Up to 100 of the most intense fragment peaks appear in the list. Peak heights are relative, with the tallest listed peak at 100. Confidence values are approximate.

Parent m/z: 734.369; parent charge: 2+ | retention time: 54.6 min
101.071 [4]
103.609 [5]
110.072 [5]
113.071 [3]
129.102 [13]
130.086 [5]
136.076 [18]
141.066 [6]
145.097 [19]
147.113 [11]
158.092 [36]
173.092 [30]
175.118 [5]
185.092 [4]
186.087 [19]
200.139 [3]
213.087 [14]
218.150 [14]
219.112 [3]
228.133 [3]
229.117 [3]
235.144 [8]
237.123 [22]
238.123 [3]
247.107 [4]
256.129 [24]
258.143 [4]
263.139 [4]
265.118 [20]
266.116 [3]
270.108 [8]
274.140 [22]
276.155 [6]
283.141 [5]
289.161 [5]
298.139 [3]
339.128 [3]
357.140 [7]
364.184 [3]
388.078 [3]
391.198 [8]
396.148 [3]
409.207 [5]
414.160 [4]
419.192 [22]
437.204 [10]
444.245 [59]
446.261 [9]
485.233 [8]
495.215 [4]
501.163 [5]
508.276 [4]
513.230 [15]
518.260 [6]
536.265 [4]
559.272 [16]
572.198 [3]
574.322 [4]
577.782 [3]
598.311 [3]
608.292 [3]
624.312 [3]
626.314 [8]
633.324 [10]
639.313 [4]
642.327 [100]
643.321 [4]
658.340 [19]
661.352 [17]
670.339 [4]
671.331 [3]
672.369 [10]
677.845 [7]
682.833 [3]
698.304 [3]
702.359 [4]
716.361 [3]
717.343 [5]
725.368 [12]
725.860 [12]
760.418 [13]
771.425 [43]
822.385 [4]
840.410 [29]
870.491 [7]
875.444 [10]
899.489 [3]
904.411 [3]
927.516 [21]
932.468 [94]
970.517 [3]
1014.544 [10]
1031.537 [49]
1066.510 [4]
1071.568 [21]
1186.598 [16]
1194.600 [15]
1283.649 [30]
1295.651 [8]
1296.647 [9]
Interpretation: TATYVGDVSQGIEK (0.99)
Formula: C63H102N16O24 | Monoisotopic mass: 1466.7253 Da | Share of listed intensity explained: 38% | Bond coverage: 11 of 13 | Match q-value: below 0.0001 | Precursor neutral mass: 1466.723 Da
Ion assignments: y1 147.113, y2 276.155, y4 446.261, y5 574.322, y6 661.352, y7 760.418, y8 875.444, y9 932.468, y10 1031.537, y11 1194.600, y12 1295.651, b2 173.092, b3 274.140, b4 437.204, y1-18 129.102, y1-17 130.086, y2-18 258.143, b3-18 256.129, b4-18 419.192, b5-18 518.260, a2 145.097, a4 409.207, precursor-18^2 725.368, precursor-17^2 725.860, internal TYV 364.184, Imm-Q 101.071, Imm-Y 136.076, y12 isotope 1296.647
Probably co-isolated: NAPDGSGVIVDPEAK (2+, m/z 734.87): b2 186.087, y2 218.150, b3 283.141, y4 444.245, y5 559.272, y6 658.340, y7 771.425, y8 870.491, y9 927.516, y10 1014.544, y11 1071.568, y12 1186.598, y13 1283.649

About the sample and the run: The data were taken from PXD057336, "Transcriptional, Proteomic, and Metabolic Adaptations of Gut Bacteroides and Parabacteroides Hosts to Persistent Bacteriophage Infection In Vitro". Protease for the digest: trypsin. Fragmentation was carried out by HCD, with Orbitrap Exploris 480 as the instrument.